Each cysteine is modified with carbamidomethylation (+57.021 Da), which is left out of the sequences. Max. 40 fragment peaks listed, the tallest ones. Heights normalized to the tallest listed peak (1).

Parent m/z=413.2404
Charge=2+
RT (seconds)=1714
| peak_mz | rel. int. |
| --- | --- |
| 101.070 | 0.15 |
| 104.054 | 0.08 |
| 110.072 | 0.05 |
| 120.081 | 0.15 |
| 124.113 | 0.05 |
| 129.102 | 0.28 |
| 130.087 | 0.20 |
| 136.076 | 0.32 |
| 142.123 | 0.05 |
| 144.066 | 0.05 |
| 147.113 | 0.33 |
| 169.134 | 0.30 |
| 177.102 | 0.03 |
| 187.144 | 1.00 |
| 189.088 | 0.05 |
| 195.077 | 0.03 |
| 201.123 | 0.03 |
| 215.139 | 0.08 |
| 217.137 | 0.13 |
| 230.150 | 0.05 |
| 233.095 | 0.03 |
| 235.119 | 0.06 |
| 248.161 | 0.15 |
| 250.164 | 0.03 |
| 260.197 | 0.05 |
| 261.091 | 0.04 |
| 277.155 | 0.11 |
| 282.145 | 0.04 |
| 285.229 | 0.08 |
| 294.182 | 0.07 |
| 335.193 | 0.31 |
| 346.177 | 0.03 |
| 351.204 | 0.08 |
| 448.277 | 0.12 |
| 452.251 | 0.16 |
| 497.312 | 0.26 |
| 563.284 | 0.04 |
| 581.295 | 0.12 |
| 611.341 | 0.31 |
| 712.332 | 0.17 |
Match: TLYLSTK, probability 0.99
Modified residues: none
Formula: C38H64N8O12
Monoisotopic mass: 824.4644 Da
Protein match: Polyribonucleotide nucleotidyltransferase (pnp, S6A3D1)
Residues: 255-261
What each peak is: y1 at 147.11; y2 at 248.16; y3 at 335.19; y4 at 448.28; y5 at 611.34; b2 at 215.14; y1-H2O at 129.10; y1-NH3 at 130.09; y2-H2O at 230.15; a2 at 187.14; internal ST at 189.09; internal LS at 201.12; internal LY at 277.16; imm Y at 136.08
Likely co-fragmented peptide: IMETGFK (2+, m/z 413.21): y2 at 294.18; y3 at 351.20; y4 at 452.25; y5 at 581.30; y6 at 712.33

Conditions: The sample: organism: Treponema pedis; material: cell pellet. Proteins were proteolysed with trypsin. MS instrument: Q Exactive.